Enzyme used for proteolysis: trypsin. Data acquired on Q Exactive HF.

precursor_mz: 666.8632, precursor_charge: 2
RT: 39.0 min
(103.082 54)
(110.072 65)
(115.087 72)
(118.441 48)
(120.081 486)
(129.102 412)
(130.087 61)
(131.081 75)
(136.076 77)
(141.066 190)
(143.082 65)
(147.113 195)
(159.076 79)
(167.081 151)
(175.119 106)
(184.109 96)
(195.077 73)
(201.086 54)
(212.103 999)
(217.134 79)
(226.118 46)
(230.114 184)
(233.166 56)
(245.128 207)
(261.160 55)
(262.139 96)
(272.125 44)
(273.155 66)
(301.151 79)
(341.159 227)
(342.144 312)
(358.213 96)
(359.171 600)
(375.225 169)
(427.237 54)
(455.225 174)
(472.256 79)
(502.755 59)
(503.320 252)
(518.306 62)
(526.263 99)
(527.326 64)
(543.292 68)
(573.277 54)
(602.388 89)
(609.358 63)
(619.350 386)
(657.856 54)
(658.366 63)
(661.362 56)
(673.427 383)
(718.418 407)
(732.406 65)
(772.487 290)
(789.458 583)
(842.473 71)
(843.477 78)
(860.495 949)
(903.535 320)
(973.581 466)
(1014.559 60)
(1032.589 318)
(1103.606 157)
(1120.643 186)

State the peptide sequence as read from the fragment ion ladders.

The precursor sits at m/z 666.8632 with charge 2+, so the neutral mass is 1331.712 Da.

y series (read from the C-terminus; start 19.018, water plus a proton):
y1 147.113: +128.095 = K
y2 262.139: +115.026 = D
y3 375.225: +113.086 = L/I
y4 503.320: +128.095 = K
y5 602.388: +99.068 = V
y6 673.427: +71.039 = A
y7 772.487: +99.060 = V
y8 903.535: +131.048 = M
y10 1103.606: +200.071 = possibly A + E
Subtract the last y ion from the whole peptide (MH+): 229.11 = possibly Q + T

b ladder, starting at 1.007 for a proton, read from the N-terminus:
b2 159.076: +158.069 = possibly A + S, or G + T
b3 230.114: +71.038 = A
b4 301.151: +71.037 = A

Between the cleavages of b 301.151 and y 903.535, by the precursor mass: 129.04 = E

So far the sequence reads (158.069 Da)AAEMVAVKLDK, with masses in place of the unread parts. L = Leu or Ile.

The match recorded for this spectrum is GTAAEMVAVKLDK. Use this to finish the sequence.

158.069 = GT (calculated 158.069)
The peptide's calculated mass is 1331.712 Da.

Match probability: 0.99
Peak assignments: {"y1": 147.113, "y2": 262.139, "y3": 375.225, "y4": 503.320, "y5": 602.388, "y6": 673.427, "y7": 772.487, "y8": 903.535, "y10": 1103.606, "b2": 159.076, "b3": 230.114, "b4": 301.151, "y1-H2O": 129.102, "y1-NH3": 130.087, "y9-H2O": 1014.559, "b2-H2O": 141.066, "b3-H2O": 212.103, "a2": 131.081, "a4": 273.155, "prec-H2O(2+)": 657.856, "int(AAE)": 272.125}
Further peaks fit a co-eluting peptide: NPFLAAVTTNRK (2+, m/z 666.38): b3 359.171, b4 472.256, y4 518.306, b5 543.292, y5 619.350, y6 718.418, y7 789.458, y8 860.495, y9 973.581, y10 1120.643